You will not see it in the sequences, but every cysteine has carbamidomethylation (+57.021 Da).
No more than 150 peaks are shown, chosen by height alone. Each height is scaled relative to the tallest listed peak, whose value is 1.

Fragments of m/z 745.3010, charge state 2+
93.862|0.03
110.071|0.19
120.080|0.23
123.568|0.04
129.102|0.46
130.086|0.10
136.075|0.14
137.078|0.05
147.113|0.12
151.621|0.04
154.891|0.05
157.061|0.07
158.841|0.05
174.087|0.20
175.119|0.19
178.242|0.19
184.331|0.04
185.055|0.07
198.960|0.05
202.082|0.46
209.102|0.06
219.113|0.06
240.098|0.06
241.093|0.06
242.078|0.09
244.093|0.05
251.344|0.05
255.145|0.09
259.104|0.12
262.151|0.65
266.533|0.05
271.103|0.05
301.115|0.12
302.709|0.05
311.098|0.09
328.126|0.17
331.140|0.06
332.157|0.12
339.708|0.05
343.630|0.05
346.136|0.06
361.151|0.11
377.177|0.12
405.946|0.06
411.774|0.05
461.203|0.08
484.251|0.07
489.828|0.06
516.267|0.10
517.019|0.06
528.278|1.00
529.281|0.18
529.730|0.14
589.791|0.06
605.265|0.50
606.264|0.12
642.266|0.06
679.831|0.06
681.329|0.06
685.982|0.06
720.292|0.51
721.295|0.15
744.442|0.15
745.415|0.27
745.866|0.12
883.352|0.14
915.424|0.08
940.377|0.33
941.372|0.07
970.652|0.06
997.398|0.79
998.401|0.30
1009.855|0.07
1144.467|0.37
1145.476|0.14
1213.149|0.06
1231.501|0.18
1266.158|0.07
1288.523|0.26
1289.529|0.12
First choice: NSGSFGGYN[+0.9840]NNDSR
Reliability: fairly confident
Not ruled out: NSGSFGGYNNN[+0.9840]DSR (doubtful)
The fragments leave the site open.
PTMs: deamidation on N9; Calculated monoisotopic mass: 1488.5866 Da; Matched intensity: 54%; Bond coverage: 11 of 13; Observed mass: 1488.587 Da; Stretches of unproven order: N1-S2
Annotation under the best match: 997.398: y9; 262.151: y2; 720.292: y6; 605.265: y5; 202.082: b2; 1144.467: y10; 940.377: y8; 998.401: y9 isotope; 1288.523: y12; 120.080: immonium F; 174.087: a2; 175.119: y1; 1231.501: y11; 328.126: b4-H2O; 721.295: y6 isotope; 136.075: immonium Y; 1145.476: y10 isotope; 883.352: y7; 606.264: y5 isotope; 377.177: y3; 1289.529: y12 isotope; 259.104: b3; 242.078: b3-NH3; 185.055: b2-NH3; 941.372: y8 isotope; 346.136: b4; 241.093: b3-H2O

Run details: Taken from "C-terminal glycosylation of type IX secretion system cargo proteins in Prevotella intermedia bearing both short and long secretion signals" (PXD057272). Organism: Prevotella intermedia ATCC 25611 = DSM 20706. Sample conditions: strain: ATCC 25611; medium: brain-heart infusion and tryptic soy broth with hemin, vitamin K and cysteine; time: 24 h growth. The digest was prepared with trypsin. The measurements were made on Orbitrap Fusion Lumos.